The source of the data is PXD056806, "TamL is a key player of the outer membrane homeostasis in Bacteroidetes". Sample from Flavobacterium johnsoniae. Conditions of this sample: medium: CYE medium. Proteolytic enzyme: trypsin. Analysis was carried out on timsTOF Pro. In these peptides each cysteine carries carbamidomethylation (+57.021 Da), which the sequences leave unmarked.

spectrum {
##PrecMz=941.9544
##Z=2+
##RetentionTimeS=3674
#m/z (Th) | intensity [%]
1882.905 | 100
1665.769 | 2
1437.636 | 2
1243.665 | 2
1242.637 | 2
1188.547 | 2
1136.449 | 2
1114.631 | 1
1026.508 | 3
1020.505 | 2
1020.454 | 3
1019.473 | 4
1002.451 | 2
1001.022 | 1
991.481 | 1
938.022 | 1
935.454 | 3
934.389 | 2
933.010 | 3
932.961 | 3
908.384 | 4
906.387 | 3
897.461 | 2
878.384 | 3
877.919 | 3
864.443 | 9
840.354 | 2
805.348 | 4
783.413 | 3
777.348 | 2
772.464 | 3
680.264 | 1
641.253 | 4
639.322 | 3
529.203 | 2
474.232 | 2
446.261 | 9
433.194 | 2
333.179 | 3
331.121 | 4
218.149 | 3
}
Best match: GASDFYQHIPASYLN[Deamidated]AK 0.75
Neutral mass: 1881.894 Da
Marked peaks:
218.15  y2
331.12  b4
333.18  y3
446.26  y4
641.25  b6
864.44  y8
877.92  y15 2+
906.39  b8
932.96  p-H2O 2+
1002.45  b9-NH3
1019.47  b9
1242.64  y11
1437.64  b13
1665.77  b15